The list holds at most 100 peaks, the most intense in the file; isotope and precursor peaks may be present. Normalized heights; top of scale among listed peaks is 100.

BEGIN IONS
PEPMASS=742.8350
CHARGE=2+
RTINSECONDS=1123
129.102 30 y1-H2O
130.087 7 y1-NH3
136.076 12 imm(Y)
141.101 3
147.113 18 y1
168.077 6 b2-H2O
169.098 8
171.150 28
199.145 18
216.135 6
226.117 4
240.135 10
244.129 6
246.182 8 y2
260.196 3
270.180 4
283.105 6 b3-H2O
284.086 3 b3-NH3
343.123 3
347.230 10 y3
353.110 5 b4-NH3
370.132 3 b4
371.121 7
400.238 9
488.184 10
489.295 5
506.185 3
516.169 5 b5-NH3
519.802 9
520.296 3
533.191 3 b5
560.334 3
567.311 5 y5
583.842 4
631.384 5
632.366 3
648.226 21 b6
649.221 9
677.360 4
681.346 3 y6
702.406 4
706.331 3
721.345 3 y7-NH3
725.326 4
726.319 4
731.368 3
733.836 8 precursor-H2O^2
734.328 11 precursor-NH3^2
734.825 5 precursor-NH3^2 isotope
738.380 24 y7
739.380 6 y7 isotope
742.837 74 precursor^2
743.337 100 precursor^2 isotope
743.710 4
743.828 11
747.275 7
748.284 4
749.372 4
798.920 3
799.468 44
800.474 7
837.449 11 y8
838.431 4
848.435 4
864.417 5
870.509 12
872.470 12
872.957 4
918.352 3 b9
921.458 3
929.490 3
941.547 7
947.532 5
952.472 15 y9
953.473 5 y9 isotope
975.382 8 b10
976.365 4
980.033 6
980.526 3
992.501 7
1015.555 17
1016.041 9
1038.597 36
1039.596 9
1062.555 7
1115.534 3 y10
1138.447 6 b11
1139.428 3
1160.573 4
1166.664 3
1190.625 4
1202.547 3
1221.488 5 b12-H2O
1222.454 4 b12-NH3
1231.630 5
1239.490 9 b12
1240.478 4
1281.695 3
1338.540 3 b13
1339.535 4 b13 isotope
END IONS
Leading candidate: QGDS[Dehydrated]YDVGNGYTVK
P(correct): 0.60
Could also be: QGD[Dehydrated]SYDVGNGYTVK, 0.30
Protein's organism: Methanococcus maripaludis
Neutral mass: 1483.655 Da

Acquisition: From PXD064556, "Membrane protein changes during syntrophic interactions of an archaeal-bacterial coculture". Species in the dataset: Nitratidesulfovibrio vulgaris str. Hildenborough and Methanococcus maripaludis S2. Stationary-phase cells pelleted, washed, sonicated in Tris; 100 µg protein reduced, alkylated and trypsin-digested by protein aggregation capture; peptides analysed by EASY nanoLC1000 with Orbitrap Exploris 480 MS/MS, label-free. The protease used was trypsin. The instrument was Orbitrap Exploris 480, and the fragmentation method was HCD.